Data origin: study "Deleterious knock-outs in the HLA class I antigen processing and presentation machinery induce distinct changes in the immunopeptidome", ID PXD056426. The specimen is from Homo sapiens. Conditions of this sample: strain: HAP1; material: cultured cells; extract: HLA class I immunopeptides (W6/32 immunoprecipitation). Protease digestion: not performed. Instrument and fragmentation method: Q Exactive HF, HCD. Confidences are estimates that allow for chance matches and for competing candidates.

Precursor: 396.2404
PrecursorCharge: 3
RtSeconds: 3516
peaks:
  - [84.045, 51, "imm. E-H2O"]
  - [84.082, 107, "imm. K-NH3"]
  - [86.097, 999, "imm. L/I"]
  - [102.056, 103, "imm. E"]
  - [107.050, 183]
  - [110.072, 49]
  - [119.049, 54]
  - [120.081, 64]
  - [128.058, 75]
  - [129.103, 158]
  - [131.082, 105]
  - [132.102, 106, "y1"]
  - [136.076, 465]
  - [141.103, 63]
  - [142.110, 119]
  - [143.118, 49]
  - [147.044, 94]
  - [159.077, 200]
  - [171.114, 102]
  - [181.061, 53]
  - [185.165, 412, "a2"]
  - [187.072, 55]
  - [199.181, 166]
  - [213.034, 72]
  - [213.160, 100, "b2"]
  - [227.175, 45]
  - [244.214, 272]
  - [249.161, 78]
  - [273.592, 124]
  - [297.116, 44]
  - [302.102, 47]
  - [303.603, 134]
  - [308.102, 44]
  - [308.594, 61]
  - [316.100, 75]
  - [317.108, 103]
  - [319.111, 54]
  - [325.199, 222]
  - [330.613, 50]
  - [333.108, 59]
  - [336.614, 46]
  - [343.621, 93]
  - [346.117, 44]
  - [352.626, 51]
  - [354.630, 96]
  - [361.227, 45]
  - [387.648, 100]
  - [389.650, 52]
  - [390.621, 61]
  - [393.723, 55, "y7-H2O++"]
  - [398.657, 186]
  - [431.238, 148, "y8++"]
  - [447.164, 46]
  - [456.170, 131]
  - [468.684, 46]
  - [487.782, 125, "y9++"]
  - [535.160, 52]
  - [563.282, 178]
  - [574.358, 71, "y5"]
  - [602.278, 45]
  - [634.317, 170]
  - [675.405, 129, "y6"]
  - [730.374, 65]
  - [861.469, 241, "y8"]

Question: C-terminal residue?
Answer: L/I (leucine or isoleucine).

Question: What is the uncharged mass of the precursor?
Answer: 1185.699 Da, calculated as (m/z − 1.00728) × 3.

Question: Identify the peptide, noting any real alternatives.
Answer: {"VLLGETGKEKL": "99%"}

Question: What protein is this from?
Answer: Small ribosomal subunit protein uS17 (RPS11, P62280), residues 23 to 33.

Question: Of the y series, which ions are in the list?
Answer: y1, y5, y6, y8 and y9.